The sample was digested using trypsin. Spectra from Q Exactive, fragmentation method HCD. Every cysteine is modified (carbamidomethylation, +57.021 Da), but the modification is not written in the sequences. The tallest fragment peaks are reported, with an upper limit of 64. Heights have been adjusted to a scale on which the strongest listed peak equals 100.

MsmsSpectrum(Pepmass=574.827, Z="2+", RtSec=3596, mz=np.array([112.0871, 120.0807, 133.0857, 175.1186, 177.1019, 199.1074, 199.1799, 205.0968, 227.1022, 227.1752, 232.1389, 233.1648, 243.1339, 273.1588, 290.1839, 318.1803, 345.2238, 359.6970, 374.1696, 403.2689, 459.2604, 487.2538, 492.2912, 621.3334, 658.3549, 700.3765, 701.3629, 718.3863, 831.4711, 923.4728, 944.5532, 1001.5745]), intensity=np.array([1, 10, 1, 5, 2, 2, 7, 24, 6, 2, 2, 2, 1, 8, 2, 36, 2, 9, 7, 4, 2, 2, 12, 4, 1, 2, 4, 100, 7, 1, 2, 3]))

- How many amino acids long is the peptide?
  It contains 10 residues.

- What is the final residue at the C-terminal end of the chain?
  Residue: arginine (R).

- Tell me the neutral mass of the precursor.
  First m/z − 1.00728, then × 2: 1147.639 Da.

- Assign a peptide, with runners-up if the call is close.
  FGLIPEFIGR
Match probability: 0.99

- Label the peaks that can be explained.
  Imm-R-NH3	112.0871
Imm-F	120.0807
y1	175.1186
a2	177.1019
PE-CO internal	199.1074
LI-CO internal	199.1799
b2	205.0968
PE internal	227.1022
LI internal	227.1752
y2	232.1389
a3	290.1839
b3	318.1803
y3	345.2238
y6++	359.6970
PEF internal	374.1696
IPEF internal	487.2538
y4	492.2912
y5	621.3334
y6-H2O	700.3765
y6-NH3	701.3629
y6	718.3863
y7	831.4711
y8	944.5532
y9	1001.5745

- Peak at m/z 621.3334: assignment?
  That's y5 at m/z 621.3334, in other words the last 5 residues (EFIGR), charge 1+.

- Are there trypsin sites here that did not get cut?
  None present.

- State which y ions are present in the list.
  y1, y2, y3, y4, y5, y6, y7, y8 and y9.

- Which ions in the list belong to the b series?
  b2 and b3.